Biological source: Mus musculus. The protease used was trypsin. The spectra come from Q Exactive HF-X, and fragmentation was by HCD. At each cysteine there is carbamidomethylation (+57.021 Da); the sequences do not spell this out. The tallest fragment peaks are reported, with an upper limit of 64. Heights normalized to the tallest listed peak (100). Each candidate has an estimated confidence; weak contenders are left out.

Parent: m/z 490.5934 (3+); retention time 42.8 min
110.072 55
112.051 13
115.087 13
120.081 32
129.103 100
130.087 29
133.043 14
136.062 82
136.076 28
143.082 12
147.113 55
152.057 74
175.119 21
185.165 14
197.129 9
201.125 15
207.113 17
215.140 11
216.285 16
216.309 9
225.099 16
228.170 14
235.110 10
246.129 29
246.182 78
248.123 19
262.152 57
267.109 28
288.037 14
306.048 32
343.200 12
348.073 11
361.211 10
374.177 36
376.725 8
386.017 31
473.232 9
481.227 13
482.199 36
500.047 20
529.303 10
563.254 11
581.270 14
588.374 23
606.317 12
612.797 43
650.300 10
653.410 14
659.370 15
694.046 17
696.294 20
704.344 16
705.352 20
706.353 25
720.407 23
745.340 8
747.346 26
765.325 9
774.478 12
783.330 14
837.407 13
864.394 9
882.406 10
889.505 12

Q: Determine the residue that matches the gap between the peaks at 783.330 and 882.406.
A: For a gap of 99.076, the match is valine (V), with residue mass 99.068.

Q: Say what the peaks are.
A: Imm-H (110.072), y1-H2O (129.103), y1-NH3 (130.087), y1 (147.113), y2-H2O (228.170), y2 (246.182), b2 (267.109), y3-H2O (343.200), y3 (361.211), b4 (482.199), b5-H2O (563.254), b5 (581.270), y5 (588.374), b11++ (612.797), b6 (696.294), b7-H2O (765.325), y7 (774.478), b7 (783.330), b8-H2O (864.394), b8 (882.406), y8 (889.505)

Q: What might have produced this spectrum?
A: HESQVDSVVKDVK (0.99)

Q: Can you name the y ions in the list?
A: y1, y2, y3, y5, y7 and y8.